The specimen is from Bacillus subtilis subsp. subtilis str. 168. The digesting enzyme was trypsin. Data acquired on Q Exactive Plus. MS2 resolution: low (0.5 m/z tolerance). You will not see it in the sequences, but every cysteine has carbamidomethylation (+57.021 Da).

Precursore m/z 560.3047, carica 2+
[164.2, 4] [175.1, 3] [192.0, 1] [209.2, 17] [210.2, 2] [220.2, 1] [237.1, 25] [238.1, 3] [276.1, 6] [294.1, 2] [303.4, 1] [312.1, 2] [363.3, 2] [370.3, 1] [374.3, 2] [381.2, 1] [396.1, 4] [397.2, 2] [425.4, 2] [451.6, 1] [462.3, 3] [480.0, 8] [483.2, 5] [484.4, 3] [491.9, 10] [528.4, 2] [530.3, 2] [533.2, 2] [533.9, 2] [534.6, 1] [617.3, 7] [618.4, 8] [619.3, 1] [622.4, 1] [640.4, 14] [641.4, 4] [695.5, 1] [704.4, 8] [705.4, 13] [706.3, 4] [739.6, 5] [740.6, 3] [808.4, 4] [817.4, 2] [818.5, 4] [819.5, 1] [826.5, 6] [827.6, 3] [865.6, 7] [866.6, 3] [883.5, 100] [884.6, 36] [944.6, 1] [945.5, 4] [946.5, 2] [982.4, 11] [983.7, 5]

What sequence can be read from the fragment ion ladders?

The uncharged mass of the precursor at m/z 560.3047 (2+) is 1118.595 Da.

Take water plus a proton (19.018) as the start and read the y series from the C-terminus:
y1 175.1: +156.1 = R
y3 425.4: +250.3 = a gap consistent with H + L/I, or S + Y
y5 640.4: +215.0 = a gap consistent with K/Q + S, or N + T
y6 739.6: +99.2 = V
y7 826.5: +86.9 = S
y8 883.5: +57.0 = G
y9 982.4: +98.9 = V
Step from the final y ion to the whole peptide (MH+): 137.2 = H

From the N-terminus, the b series, with one proton (1.007) as its origin:
b2 237.1: +236.1 = a gap consistent with H + V
b? 480.0: +242.9 = a gap consistent with D + K/Q, or E + N, or G + W, or R + S
b? 945.5: +465.5 = residues left unassigned
Last b -> MH+ - H2O (whole peptide): 156.1 = R

That gives HVGSV<215.0><250.3>R; these steps do not settle the rest.

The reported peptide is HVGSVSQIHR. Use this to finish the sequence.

The gap of 215.0 is SQ, calculated 215.091.
The gap of 250.3 is IH, calculated 250.143.
Calculated mass 1118.594 Da; observed 1118.595 Da.

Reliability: very strong
Ion assignments: 175.1 y1, 425.4 y3, 640.4 y5, 739.6 y6, 826.5 y7, 883.5 y8, 982.4 y9, 491.9 y9^2, 237.1 b2, 480.0 b5, 945.5 b9, 865.6 y8-H2O, 276.1 b3-H2O, 462.3 b5-H2O, 209.2 a2, 641.4 y5 M+1, 740.6 y6 M+1, 827.6 y7 M+1, 866.6 y8-H2O M+1, 884.6 y8 M+1, 946.5 b9 M+1